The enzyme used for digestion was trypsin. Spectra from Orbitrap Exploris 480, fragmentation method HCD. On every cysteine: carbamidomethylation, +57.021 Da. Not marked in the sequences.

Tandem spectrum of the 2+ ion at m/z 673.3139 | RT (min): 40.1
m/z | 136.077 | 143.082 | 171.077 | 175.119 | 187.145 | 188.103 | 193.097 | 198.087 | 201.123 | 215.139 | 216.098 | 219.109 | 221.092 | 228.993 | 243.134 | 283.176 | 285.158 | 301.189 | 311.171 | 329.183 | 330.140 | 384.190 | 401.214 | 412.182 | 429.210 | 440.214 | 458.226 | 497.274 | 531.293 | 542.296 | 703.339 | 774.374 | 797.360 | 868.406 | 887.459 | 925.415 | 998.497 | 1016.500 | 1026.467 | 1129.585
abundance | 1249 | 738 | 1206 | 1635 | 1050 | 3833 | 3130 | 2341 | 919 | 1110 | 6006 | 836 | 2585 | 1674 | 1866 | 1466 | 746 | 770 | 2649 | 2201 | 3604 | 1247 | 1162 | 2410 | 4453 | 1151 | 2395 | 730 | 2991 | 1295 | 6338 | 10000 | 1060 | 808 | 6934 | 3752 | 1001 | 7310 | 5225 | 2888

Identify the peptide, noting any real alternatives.
GYVTGANTFMER, probability 99%

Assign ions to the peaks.
- y9, 1026.47
- y8, 925.42
- a2, 193.10
- b2, 221.09
- y1, 175.12
- immonium Y, 136.08
- y6, 797.36